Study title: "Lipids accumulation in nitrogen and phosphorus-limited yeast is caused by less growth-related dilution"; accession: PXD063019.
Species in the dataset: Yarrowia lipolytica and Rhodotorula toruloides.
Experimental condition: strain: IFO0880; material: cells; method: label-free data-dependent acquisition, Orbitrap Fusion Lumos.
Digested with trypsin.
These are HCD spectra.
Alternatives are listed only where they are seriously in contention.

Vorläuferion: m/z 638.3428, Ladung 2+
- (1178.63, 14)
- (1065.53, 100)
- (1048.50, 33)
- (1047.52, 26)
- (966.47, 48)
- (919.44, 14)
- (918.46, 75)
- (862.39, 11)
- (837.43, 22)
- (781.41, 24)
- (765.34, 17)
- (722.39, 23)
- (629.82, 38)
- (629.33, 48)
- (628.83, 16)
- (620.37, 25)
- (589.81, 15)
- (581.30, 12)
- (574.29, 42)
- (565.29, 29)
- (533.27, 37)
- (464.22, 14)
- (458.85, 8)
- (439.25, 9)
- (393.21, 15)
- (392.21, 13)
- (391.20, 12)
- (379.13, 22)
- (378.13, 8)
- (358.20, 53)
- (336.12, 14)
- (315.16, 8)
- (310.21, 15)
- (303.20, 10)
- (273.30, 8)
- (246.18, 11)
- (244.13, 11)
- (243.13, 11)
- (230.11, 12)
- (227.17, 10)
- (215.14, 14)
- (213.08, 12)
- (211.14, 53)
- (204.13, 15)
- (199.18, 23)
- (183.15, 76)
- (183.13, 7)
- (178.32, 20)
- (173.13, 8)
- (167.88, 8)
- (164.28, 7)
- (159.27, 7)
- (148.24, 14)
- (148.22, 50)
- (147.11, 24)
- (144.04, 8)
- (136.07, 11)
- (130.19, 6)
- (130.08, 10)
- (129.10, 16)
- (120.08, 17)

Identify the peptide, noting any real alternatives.
PIVEDARHPNK
ID confidence: very high

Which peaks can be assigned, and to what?
147.11 [y(1)]; 358.20 [y(3)]; 722.39 [y(6)]; 837.43 [y(7)]; 966.47 [y(8)]; 1065.53 [y(9)]; 533.27 [y(9)^2]; 1178.63 [y(10)]; 589.81 [y(10)^2]; 211.14 [b(2)]; 310.21 [b(3)]; 439.25 [b(4)]; 781.41 [b(7)]; 918.46 [b(8)]; 565.29 [b(10)^2]; 129.10 [y(1)-H2O]; 130.08 [y(1)-NH3]; 1047.52 [y(9)-H2O]; 1048.50 [y(9)-NH3]; 581.30 [y(10)-NH3^2]; 183.15 [a(2)]; 629.33 [p-H2O^2]; 629.82 [p-NH3^2]

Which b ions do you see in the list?
b2, b3, b4, b7, b8 and b10.